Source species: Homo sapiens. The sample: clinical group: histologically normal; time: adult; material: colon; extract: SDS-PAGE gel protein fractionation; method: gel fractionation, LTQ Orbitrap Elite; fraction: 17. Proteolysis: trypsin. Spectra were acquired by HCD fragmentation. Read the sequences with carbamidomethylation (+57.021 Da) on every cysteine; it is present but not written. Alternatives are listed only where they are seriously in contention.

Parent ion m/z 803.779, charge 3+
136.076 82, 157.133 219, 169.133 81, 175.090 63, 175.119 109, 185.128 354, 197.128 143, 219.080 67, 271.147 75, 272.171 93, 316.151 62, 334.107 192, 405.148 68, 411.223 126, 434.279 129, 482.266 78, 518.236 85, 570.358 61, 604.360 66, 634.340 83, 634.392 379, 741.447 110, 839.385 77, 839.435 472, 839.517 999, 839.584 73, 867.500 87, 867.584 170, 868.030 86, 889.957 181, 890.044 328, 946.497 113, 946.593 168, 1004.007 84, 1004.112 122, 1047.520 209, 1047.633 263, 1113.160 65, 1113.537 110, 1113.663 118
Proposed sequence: LAMSDLTPVVDAITDALLAARPR 90%
Protein: 11-beta-hydroxysteroid dehydrogenase type 2 (HSD11B2, P80365)
Protein positions: 313-335
Organism: Homo sapiens
Peak labels:
* 175.119 = y1
* 272.171 = y2
* 434.279 = y8 2+
* 185.128 = b2
* 157.133 = a2